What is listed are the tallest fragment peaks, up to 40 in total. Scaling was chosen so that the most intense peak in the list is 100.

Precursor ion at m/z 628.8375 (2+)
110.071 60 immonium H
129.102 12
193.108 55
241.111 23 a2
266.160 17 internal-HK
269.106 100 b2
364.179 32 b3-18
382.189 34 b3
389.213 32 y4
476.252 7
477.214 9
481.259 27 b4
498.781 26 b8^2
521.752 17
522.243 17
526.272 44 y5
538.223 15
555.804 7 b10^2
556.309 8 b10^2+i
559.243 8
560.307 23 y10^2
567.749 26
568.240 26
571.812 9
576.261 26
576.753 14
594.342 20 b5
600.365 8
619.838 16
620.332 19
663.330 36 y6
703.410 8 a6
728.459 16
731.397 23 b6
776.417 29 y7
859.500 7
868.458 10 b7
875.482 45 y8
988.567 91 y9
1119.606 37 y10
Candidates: {"HMIVIHHKGGQ": "firm, 99%"}
Chemical formula: C55H89N19O13S | Monoisotopic mass: 1255.6608 Da | Mass error: -0.3 ppm | Intensity explained: 70% | Cleavages seen: 9 of 10 | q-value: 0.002 | Precursor neutral mass: 1255.660 Da | Residues the ladder does not order: none

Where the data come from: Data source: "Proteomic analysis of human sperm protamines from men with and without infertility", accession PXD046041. Sample: Homo sapiens. Hypotonic sperm lysis, reduction/alkylation, HCl acid extraction and TCA precipitation of protamines; SDS-PAGE protamine 1/2 bands digested with trypsin, chymotrypsin or elastase; nanoLC C18 30 min gradient, Orbitrap Fusion Lumos data-dependent MS/MS. Digestion was done with chymotrypsin. Spectrometer: Orbitrap Fusion Lumos.